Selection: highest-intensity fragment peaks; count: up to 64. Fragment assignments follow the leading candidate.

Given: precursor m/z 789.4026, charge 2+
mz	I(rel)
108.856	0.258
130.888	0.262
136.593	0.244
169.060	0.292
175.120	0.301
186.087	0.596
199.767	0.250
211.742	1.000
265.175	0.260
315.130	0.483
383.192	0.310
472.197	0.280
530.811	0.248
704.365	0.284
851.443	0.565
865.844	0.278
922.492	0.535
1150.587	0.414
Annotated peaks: [(175.12, "y1"), (704.37, "y6"), (851.44, "y7"), (922.49, "y8"), (1150.59, "y10"), (186.09, "b2"), (315.13, "b3"), (169.06, "b2-17")]
Likeliest peptide: ANELDLAFSPFPTR
Confidence: secure
Modifications: none
Molecular formula: C72H108N18O22
Backbone bonds with an ion: 7 of 13
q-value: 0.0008
Source protein: LysR family transcriptional regulator (phcA, Q0K702)
Protein positions: 144-157
Organism: Cupriavidus necator

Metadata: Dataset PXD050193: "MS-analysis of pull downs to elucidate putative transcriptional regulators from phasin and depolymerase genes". Sample organism: Cupriavidus necator H16. Proteolysis was carried out with trypsin. The measurements were made on Q Exactive HF. Charge deconvolution was applied to those fragments whose charge was readable.